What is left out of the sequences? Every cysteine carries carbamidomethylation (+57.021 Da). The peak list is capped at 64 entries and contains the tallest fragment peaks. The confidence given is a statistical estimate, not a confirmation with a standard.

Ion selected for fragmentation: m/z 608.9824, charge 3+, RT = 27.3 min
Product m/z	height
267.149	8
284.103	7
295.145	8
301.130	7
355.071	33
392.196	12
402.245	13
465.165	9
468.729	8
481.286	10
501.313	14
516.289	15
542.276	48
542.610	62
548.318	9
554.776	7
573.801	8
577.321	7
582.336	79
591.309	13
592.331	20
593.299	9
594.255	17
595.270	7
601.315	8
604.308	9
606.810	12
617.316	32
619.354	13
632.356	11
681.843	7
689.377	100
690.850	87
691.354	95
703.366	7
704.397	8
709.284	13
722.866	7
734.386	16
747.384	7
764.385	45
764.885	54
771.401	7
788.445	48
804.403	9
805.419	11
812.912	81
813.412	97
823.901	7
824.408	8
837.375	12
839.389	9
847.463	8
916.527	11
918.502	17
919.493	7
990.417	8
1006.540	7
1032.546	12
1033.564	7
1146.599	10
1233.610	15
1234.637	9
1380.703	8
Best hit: TVPFFSDDKVGMVQVR
Match probability: 0.99
Modified residues: none | Calculated monoisotopic mass: 1823.9240 Da | Mass error: +0.7 ppm | Share of listed intensity explained: 65% | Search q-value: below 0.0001
Peak annotations: y3+ (402.245), y4+ (501.313), y5+ (632.356), y6+ (689.377), y7+ (788.445), y9++ (516.289), y10+ (1146.599), y10++ (573.801), y11++ (617.316), y12+ (1380.703), y12++ (690.850), y13++ (764.385), y14++ (812.912), y14+++ (542.276), y12-H2O++ (681.843), y14-NH3++ (804.403), int. PFF (392.196), int. FSDD (465.165), int. PFFSD (594.255), int. PFFSDD (709.284), y14+++ iso1 (542.610), y12++ iso1 (691.354), y13++ iso1 (764.885), y14++ iso1 (813.412)

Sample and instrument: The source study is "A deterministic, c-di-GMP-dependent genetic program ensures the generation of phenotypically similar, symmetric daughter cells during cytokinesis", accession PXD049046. Species sampled: Myxococcus xanthus. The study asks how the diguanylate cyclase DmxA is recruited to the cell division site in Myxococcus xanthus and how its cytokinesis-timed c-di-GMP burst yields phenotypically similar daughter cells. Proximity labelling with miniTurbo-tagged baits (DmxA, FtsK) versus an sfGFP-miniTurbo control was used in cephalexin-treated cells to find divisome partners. Conditions of this sample: material: cells; treatment: biotin 100 µM and cephalexin 35 µg/ml; time: 4 h; medium: 1% CTT liquid medium; extract: streptavidin enrichment of biotinylated proteins, on-bead tryptic digest. Proteins were subjected to digestion with trypsin. Note that the data were acquired on Orbitrap Exploris 480 with HCD fragmentation.